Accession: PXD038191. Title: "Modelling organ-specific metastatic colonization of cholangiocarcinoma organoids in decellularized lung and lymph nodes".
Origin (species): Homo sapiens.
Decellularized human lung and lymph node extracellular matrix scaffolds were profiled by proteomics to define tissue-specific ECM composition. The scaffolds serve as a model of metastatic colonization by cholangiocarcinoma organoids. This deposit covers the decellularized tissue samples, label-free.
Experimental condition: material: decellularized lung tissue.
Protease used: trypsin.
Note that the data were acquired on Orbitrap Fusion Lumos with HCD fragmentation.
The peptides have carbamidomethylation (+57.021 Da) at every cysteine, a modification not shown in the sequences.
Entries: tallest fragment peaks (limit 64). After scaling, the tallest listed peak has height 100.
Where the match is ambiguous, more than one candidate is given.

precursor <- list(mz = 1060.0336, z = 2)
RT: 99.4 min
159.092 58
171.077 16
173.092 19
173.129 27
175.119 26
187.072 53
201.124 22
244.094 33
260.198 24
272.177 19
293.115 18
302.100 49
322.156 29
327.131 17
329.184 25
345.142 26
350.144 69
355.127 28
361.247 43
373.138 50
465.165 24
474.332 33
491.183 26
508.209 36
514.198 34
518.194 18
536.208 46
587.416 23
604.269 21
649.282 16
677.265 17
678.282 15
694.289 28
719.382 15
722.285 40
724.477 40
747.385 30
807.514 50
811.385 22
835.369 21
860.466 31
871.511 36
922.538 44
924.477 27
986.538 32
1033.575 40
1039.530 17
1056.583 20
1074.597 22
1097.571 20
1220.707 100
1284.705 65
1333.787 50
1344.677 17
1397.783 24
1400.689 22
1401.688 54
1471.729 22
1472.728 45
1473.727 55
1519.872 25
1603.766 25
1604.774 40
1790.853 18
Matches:
- ADGEYWLGLQN[+0.9840]M[+15.9949]HLLTLK - very high
Elemental formula: C96H147N23O29S
Calculated monoisotopic mass: 2118.0456 Da
Precursor error: +3.3 ppm
Intensity explained: 54%
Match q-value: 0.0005
Precursor neutral mass: 2118.053 Da
Residues whose order the peaks leave open: A1-D2, G8-Q10, L17-K18
Marked peaks:
159.092	imm. W
187.072	b2
244.094	b3
260.198	y2
302.100	DGE internal
345.142	a4
355.127	b4-H2O
361.247	y3
373.138	b4
465.165	DGEY internal
474.332	y4
508.209	a5
518.194	b5-H2O
536.208	b5
587.416	y5
694.289	a6
722.285	b6
724.477	y6
807.514	y7-CH4SO
835.369	b7
871.511	y7
922.538	y8-CH4SO
986.538	y8
1097.571	y9-NH3
1220.707	y11-CH4SO
1284.705	y11
1333.787	y12-CH4SO
1397.783	y12
1519.872	y13-CH4SO